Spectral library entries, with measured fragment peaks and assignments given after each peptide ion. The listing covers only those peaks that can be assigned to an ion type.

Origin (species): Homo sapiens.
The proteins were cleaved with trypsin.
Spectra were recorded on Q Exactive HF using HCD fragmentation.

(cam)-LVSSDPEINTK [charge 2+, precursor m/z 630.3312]
pic 1089.541 / 1 = y10
pic 990.474 / 6 = y9
pic 701.381 / 17 = y6
pic 684.354 / 2 = y6-NH3
pic 683.371 / 2 = y6-H2O
pic 475.286 / 7 = y4
pic 458.259 / 1 = y4-NH3
pic 455.211 / 3 = int DPEI
pic 454.228 / 4 = int PEIN
pic 429.160 / 1 = int SDPE
pic 387.150 / 1 = int SSDP
pic 362.203 / 12 = y3
pic 357.212 / 2 = b3
pic 345.176 / 3 = y3-NH3
pic 344.193 / 2 = y3-H2O
pic 342.129 / 5 = int DPE
pic 340.186 / 5 = int PEI
pic 339.202 / 1 = b3-H2O
pic 329.181 / 1 = int INT
pic 270.181 / 4 = b2
pic 248.160 / 3 = y2
pic 242.186 / 37 = a2
pic 230.150 / 2 = y2-H2O
pic 227.102 / 12 = int PE
pic 216.097 / 2 = int NT
pic 213.086 / 3 = int DP
pic 199.107 / 4 = int PE-CO
pic 198.087 / 2 = int NT-H2O
pic 187.107 / 2 = int VS
pic 185.091 / 2 = int DP-CO
pic 171.112 / 1 = b1
pic 169.097 / 2 = int VS-H2O
pic 147.112 / 7 = y1
pic 143.117 / 100 = a1
pic 130.086 / 3 = y1-NH3
pic 129.102 / 39 = y1-H2O
Certainty: 0.90